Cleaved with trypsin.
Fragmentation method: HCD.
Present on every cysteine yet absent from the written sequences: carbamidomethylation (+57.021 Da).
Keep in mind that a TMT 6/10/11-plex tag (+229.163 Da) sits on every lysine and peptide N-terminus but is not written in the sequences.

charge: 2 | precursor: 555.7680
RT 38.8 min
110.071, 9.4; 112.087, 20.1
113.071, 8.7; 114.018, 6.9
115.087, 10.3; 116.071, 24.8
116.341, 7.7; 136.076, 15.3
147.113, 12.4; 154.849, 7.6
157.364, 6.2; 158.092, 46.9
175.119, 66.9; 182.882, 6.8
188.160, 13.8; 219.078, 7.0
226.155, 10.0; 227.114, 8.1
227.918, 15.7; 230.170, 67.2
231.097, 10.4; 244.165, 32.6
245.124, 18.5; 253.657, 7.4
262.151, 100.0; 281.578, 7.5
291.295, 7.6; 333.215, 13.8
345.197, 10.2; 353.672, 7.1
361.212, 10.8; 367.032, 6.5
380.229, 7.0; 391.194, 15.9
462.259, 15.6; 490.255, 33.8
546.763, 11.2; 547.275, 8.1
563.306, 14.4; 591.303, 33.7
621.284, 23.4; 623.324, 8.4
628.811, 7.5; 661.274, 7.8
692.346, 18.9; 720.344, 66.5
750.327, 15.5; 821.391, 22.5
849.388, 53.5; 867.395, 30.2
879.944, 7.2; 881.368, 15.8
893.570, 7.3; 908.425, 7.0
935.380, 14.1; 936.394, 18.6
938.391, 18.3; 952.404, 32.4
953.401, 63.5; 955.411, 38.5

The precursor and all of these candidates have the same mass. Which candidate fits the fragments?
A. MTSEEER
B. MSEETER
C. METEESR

Answer: C
A count of matched b and y ions gives 4 for A, 3 for B and 10 for C.

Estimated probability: 99%
Fragment annotation:
112.087 imm(R-17)
158.092 y1-17
175.119 y1
230.170 cleaved tag
231.097 int. ET
245.124 y2-17
262.151 y2
333.215 a1
361.212 b1
391.194 y3
462.259 a2
490.255 b2
546.763 prec-18^2
563.306 a3
591.303 b3
621.284 y5
692.346 a4
720.344 b4
750.327 y6
821.391 a5
849.388 b5